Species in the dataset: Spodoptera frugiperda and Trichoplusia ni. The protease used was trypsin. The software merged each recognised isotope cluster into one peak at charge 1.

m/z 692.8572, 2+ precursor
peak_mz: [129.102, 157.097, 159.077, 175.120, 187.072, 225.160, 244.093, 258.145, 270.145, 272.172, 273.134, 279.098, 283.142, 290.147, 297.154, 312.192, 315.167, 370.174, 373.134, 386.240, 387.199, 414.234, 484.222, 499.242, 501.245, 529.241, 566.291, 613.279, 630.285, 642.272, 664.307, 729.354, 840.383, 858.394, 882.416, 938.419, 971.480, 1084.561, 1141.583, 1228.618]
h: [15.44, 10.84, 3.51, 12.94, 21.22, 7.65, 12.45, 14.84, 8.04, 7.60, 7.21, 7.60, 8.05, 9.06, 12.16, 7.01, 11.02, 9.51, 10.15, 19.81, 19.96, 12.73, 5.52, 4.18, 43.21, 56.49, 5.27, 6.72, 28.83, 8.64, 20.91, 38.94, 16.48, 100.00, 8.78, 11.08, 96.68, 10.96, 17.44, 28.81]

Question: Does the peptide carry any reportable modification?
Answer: Yes, the peptide has deamidation on N12.

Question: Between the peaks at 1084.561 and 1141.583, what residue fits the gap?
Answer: Between the peaks lies a gap of 57.022, matching glycine (G), for which the residue mass is 57.021.

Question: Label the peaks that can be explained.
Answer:
a2	129.102
b2	157.097
y1	175.120
EN internal	244.093
SGL internal	258.145
b4-H2O	283.142
y2	290.147
y3-NH3	370.174
a5	386.240
y3	387.199
b5	414.234
y4-NH3	484.222
y4	501.245
y5	630.285
y6	729.354
y7-H2O	840.383
y7	858.394
y8	971.480
y9	1084.561
y10	1141.583
y11	1228.618

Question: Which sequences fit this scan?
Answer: GVSGLIEVENPN[Deamidated]R
Confidence: confident

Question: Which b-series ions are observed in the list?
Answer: b2 and b5.